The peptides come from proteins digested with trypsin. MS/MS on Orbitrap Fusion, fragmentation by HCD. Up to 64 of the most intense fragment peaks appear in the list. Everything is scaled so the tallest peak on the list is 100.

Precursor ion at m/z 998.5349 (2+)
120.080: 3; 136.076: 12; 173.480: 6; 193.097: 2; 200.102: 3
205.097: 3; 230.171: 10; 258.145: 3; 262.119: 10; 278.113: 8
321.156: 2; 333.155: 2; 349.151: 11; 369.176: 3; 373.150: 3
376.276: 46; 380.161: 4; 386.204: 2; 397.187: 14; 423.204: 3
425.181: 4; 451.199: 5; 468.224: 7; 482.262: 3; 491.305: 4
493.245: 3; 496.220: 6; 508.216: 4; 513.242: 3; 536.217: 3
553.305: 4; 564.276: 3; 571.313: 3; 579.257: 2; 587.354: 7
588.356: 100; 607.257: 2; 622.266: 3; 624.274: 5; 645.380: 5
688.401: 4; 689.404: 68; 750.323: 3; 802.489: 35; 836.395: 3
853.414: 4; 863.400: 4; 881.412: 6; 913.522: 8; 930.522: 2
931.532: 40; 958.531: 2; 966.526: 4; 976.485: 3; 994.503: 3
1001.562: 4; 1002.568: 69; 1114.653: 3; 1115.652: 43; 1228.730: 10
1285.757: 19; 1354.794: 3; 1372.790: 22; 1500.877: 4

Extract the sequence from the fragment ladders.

Converting the precursor at m/z 998.5349 (2+) to neutral mass gives 1995.055 Da.

y ladder from the C-terminus, baseline water + proton = 19.018:
y1 376.276: +357.258 = K(+229.16)
y2 491.305: +115.029 = D
y3 588.356: +97.051 = P
y4 689.404: +101.048 = T
y5 802.489: +113.085 = L/I
y6 931.532: +129.043 = E
y7 1002.568: +71.036 = A
y8 1115.652: +113.084 = L/I
y9 1228.730: +113.078 = L/I
y10 1285.757: +57.027 = G
y11 1372.790: +87.033 = S
Taking the last y ion from MH+ leaves 623.27 = an open gap

From the N-terminus, the b series, with one proton (1.007) as its origin:
b2 205.097: +204.090 = a gap, perhaps F + G
b3 262.119: +57.022 = G
b4 425.181: +163.062 = Y
b5 496.220: +71.039 = A
b6 624.274: +128.054 = Q
b? 881.412: +257.138 = a gap, perhaps R + T
b? 994.503: +113.091 = L/I

These singly charged ions give only part of the sequence: (204.090 Da)GYAQSGLLAELTPDK(+229.16). L is written for L/I.

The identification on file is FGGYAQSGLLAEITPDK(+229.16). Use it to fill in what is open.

FG accounts for the 204.090 gap (calc. 204.090).
Whole peptide: calculated 1995.052 Da, measured 1995.055.

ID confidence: high
Peak labels: 120.080 imm F, 136.076 imm Y, 200.102 AQ internal, 205.097 b2, 230.171 intact tag, 258.145 SGL internal, 262.119 b3, 278.113 GGY internal, 349.151 GGYA internal, 376.276 y1, 386.204 QSGL internal, 397.187 a4, 425.181 b4, 468.224 a5, 491.305 y2, 496.220 b5, 588.356 y3, 607.257 b6-NH3, 624.274 b6, 689.404 y4, 750.323 b8-H2O, 802.489 y5, 863.400 b9-H2O, 881.412 b9, 913.522 y6-H2O, 931.532 y6, 976.485 b10-H2O, 994.503 b10, 1002.568 y7, 1115.652 y8, 1228.730 y9, 1285.757 y10, 1372.790 y11